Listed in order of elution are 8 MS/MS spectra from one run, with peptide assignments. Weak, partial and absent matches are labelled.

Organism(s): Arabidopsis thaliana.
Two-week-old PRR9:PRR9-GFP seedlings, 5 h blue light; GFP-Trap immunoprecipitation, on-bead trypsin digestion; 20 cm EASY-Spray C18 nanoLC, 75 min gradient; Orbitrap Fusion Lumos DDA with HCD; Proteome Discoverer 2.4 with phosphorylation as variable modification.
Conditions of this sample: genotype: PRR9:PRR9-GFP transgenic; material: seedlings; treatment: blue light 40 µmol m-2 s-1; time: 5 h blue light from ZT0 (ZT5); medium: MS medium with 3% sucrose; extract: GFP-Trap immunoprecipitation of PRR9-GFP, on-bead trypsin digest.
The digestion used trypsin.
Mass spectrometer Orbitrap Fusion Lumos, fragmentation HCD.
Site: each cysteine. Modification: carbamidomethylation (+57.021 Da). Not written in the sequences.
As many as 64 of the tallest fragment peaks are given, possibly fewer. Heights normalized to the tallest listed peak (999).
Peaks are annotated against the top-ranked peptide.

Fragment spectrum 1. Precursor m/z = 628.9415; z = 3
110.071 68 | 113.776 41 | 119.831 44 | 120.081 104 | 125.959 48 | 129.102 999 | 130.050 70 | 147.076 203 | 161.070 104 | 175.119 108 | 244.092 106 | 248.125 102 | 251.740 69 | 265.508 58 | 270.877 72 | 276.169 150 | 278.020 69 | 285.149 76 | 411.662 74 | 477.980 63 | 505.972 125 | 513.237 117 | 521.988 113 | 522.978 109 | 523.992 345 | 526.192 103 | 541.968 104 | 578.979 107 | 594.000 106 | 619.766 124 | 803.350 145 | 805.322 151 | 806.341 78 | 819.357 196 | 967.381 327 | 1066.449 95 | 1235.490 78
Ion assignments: y1 +Q at 147.076; y2 +T at 248.125; y4 +HQ at 513.237; y8 at 967.381; y9 +V at 1066.449; y16^2 at 805.322; b2 +FK at 276.169; b9 at 819.357; y1-17 at 130.050; y11-17 at 1235.490; int. GGE at 244.092; imm H at 110.071; imm F at 120.081
Shortlist:
#1 FKGGGGEGEVSDDHHQTQ, good, 90%

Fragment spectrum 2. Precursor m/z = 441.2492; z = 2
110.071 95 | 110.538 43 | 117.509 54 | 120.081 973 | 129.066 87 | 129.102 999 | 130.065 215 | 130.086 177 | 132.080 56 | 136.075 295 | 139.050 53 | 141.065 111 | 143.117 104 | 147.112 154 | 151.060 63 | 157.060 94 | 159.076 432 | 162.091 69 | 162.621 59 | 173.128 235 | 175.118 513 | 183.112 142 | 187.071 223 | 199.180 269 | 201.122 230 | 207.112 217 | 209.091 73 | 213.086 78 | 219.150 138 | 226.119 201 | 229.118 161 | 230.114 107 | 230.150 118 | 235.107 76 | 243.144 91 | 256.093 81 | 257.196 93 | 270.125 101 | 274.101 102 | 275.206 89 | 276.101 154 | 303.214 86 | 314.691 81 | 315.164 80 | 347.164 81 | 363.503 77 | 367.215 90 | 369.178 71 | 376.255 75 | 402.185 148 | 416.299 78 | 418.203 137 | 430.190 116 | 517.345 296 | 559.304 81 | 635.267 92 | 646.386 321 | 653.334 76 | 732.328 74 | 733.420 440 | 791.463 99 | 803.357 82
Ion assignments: y1 +R at 175.118; y2 +K at 303.214; y3 +L at 416.299; y4 +T at 517.345; y5 +E at 646.386; y6 +S at 733.420; y6^2 at 367.215; b2 +FS at 235.107; y5-18^2 at 314.691; a2 at 207.112; imm F at 120.081
Shortlist:
#1 FSETLKR with an M+1 precursor, firm, 99%

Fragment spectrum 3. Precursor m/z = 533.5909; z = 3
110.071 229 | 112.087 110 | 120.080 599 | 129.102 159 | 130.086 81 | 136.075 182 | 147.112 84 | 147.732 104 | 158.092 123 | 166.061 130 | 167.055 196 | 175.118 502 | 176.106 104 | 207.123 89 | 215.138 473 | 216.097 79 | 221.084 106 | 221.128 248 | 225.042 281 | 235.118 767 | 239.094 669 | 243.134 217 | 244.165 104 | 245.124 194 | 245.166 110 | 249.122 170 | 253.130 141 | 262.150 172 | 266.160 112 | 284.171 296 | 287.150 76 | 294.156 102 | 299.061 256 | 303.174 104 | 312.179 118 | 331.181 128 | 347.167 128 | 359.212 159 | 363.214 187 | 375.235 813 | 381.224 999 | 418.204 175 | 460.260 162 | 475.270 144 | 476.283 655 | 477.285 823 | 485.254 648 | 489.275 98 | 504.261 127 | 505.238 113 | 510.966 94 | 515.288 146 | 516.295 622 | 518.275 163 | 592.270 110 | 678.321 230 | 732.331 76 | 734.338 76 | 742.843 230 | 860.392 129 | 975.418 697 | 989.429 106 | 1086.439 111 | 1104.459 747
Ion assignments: y1 +K at 147.112; y2 +H at 284.171; y3 +P at 381.224; y11^2 at 678.321; y12^2 +E at 742.843; b2 +IE at 243.134; y1-18 at 129.102; y1-17 at 130.086; y2-18 at 266.160; y3-18 at 363.214; a2 at 215.138; imm H at 110.071; imm R-17 at 112.087; imm F at 120.080
Shortlist:
#1 IEFRPNTEDDPHK with an M+1 precursor, fair, 80%

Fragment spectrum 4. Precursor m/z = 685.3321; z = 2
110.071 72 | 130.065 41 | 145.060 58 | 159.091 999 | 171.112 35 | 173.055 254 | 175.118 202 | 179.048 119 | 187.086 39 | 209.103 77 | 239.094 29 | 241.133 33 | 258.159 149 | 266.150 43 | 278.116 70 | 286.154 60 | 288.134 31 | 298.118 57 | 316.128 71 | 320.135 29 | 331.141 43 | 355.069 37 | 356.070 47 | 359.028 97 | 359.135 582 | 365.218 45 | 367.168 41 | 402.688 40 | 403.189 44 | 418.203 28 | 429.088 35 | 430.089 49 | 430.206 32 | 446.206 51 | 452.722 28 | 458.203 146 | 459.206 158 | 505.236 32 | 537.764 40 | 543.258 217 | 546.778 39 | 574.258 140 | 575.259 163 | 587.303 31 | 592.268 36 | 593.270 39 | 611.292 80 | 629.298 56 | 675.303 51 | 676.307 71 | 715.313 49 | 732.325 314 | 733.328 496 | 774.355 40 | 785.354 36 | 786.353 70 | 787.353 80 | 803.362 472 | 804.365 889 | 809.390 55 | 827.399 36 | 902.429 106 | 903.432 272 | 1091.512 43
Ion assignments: y1 +C at 179.048; y2 +V at 278.116; y4 +PA at 446.206; y5 +P at 543.258; b2 +HA at 209.103; b5 +EKY at 629.298; b7 +PT at 827.399; b10^2 +PPA at 546.778; y3-18 at 331.141; b3-18 at 320.135; b5-18 at 611.292; b7-18 at 809.390; b11-18^2 at 587.303; imm H at 110.071
Shortlist:
#1 HAEKYPTPPAVC, good, 85%

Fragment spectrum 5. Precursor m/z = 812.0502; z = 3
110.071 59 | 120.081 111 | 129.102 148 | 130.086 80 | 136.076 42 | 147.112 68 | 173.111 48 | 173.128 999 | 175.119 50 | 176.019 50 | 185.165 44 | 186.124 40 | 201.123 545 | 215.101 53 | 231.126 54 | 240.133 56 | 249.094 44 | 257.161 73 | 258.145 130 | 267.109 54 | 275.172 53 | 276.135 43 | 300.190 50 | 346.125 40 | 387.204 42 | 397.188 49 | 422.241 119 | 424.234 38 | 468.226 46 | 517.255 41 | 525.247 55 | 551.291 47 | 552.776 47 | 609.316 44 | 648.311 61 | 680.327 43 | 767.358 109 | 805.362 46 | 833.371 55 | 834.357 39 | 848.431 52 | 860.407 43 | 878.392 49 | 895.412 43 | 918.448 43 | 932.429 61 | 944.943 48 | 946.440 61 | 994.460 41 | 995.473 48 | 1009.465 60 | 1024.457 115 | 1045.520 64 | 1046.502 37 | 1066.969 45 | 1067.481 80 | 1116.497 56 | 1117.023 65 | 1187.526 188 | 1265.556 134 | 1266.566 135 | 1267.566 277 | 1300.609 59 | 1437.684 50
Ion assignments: y1 +K at 147.112; y2 +Q at 275.172; y3 +F at 422.241; y4 +E at 551.291; y5 +E at 680.327; y6 +S at 767.358; y7 +Q at 895.412; y8 +E at 1024.457; y9 +Y at 1187.526; y10 +I at 1300.609; y11 +H at 1437.684; y15^2 at 944.943; y16^2 +E at 1009.465; y17^2 +D at 1066.969; y18^2 +V at 1116.497; b2 +SL at 201.123; b3 +V at 300.190; b9 at 995.473; y1-18 at 129.102; y1-17 at 130.086; y2-18 at 257.161; y2-17 at 258.145; y7-17 at 878.392; b8-18 at 848.431; b16-18^2 at 932.429; a2 at 173.128; int. GK at 186.124; int. VD at 215.101; int. HE at 267.109; int. FQ at 276.135; int. SEE at 346.125; int. HEHI at 517.255; imm H at 110.071; imm F at 120.081; imm Y at 136.076
Shortlist:
#1 SLVDEGKHEHIYEQSEEFQK with an M+2 precursor, firm, 99%

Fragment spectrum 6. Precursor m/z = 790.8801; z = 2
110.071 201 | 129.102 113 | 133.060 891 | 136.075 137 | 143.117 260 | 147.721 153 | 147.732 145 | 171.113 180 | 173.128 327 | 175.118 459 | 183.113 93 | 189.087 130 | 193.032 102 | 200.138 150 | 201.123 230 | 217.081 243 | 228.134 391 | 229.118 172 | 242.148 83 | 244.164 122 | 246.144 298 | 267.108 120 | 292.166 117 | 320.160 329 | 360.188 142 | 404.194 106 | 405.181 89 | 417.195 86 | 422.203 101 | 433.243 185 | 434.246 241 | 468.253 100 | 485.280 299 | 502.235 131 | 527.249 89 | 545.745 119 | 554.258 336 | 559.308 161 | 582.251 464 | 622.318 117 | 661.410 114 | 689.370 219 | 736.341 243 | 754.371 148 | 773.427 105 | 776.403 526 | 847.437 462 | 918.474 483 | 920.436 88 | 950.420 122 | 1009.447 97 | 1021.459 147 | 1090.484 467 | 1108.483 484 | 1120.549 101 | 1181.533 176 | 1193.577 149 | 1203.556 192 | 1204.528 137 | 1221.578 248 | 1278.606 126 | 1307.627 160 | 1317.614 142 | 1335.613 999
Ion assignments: y1 +N at 133.060; y2 +I at 246.144; y4 +GG at 360.188; b2 +SE at 217.081; b5 +VEH at 582.251; b8^2 +PGP at 417.195; b10 +ST at 1021.459; b11 +S at 1108.483; b12 +I at 1221.578; b13 +G at 1278.606; b14 +G at 1335.613; y2-18 at 228.134; y2-17 at 229.118; b10-18^2 at 502.235; b11-18 at 1090.484; b11-18^2 at 545.745; b12-18 at 1203.556; b14-18 at 1317.614; a2 at 189.087; a5 at 554.258; a12 at 1193.577; a14 at 1307.627; int. PGPSTS at 527.249; imm H at 110.071
Shortlist:
#1 SEVEHPGPSTSIGGIN, firm, 99%

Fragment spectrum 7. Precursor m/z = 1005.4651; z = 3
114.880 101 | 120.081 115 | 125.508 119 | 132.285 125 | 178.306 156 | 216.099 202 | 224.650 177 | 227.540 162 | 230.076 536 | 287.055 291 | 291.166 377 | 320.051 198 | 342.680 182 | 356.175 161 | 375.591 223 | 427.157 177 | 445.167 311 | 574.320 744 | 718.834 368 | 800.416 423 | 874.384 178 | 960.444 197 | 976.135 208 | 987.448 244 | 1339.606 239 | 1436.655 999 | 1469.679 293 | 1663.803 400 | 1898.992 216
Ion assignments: y3 +GSK at 291.166; y6 +PSV at 574.320; y8 +PE at 800.416; y9 +C at 960.444; y12 +HNQ at 1339.606; y13 +P at 1436.655; y13^2 at 718.834; b2 +ND at 230.076; b4 +NT at 445.167; b4-18 at 427.157; int. NT at 216.099; imm F at 120.081
Shortlist:
#1 NDNTSQANSTFAVNLPHNQCPEPSVGSK with an M+1 precursor, good, 85%

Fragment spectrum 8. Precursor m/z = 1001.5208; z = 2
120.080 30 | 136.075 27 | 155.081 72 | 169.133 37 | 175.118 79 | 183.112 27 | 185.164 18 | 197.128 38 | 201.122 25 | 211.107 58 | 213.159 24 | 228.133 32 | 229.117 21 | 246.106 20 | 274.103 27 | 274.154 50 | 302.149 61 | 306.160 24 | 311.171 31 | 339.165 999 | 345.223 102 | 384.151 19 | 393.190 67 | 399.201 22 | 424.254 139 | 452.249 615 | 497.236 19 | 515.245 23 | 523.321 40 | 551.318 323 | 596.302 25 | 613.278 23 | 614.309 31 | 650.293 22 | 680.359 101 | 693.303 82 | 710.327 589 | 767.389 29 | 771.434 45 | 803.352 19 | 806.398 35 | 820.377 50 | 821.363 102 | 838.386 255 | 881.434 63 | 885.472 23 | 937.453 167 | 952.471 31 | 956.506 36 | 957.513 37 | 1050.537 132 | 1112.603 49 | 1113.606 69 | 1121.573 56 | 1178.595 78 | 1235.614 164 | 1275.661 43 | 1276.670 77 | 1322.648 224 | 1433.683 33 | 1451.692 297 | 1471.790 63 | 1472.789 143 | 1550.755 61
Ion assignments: y1 +R at 175.118; y3 +GI at 345.223; y7 at 771.434; y8 +N at 885.472; y9 +A at 956.506; y11 +GV at 1112.603; y12 +Y at 1275.661; y14 +PV at 1471.790; b2 +EV at 229.117; b2-18 at 211.107; a2 at 201.122; imm F at 120.080; imm Y at 136.075; y9 M+1 at 957.513; y11 M+1 at 1113.606; y12 M+1 at 1276.670; y14 M+1 at 1472.789
Shortlist:
#1 EVPGFPVYGVANPTIDGIR with an M+1 precursor, speculative, 20%
#2 EVPGFPVYGVAN(deam)PTIDGIR, speculative, 10%
The 1 Da shift has two readings: isotope or deamidation.